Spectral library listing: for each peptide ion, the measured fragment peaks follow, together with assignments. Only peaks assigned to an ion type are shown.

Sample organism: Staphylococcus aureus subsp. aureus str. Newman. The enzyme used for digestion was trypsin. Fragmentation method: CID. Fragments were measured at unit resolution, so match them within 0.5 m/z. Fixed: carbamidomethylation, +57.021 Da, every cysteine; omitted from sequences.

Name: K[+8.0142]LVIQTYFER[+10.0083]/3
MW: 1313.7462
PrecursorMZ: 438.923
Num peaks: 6
331.3 6 b3-18
427.2 100 y6(2+)
461.4 13 y3
589.9 4 y9(2+)
624.4 3 y4
725.3 3 y5
Reliability: firm